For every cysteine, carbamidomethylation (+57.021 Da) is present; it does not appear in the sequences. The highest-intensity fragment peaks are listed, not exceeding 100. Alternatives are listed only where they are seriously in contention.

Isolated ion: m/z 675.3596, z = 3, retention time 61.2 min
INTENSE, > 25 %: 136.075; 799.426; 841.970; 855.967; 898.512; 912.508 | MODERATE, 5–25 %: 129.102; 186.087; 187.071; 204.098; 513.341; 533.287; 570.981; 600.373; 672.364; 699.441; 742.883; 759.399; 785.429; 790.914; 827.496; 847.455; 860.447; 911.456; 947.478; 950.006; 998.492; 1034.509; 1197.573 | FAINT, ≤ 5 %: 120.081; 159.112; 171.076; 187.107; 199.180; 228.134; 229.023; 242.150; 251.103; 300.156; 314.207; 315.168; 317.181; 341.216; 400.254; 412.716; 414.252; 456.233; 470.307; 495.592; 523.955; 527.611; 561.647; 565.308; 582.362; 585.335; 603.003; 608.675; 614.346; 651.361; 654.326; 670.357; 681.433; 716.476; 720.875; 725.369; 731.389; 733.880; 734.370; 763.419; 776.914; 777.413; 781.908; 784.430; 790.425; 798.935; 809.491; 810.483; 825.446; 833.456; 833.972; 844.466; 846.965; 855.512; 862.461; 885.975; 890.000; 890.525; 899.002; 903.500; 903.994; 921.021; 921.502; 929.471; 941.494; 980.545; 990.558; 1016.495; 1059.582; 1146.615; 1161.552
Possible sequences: {"KSALLSVQYSSTSSDRPVV": 0.99}
Modifications: none | Elemental formula: C87H146N24O31 | Precursor mass error: -0.8 ppm | Share of listed intensity explained: 25% | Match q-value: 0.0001 | Species: Homo sapiens | Observed mass: 2023.057 Da
Peak identities:
m/z 136.08: imm. Y
m/z 314.21: y3
m/z 315.17: internal SVQ
m/z 341.22: b7-H2O 2+
m/z 400.25: b4
m/z 414.25: b8 2+
m/z 470.31: y4
m/z 513.34: b5
m/z 582.36: b6-H2O
m/z 585.34: y5
m/z 600.37: b6
m/z 672.36: y6
m/z 681.43: b7-H2O
m/z 699.44: b7
m/z 759.40: y7
m/z 809.49: b8-H2O
m/z 827.50: b8
m/z 860.45: y8
m/z 929.47: y9-H2O
m/z 947.48: y9
m/z 990.56: b9
m/z 1016.50: y10-H2O
m/z 1034.51: y10
m/z 1059.58: b10-H2O
m/z 1146.62: b11-H2O
m/z 1197.57: y11

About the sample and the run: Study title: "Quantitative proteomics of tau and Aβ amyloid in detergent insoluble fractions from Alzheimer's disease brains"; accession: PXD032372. Sampled organism(s): Homo sapiens. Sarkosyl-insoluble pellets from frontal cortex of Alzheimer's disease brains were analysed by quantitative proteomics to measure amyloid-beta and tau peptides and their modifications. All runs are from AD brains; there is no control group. Recorded for this sample: material: frontal cortex; clinical group: Alzheimer's disease. Proteolytic enzyme: Lys-N. Instrument = Orbitrap Eclipse; fragmentation = HCD.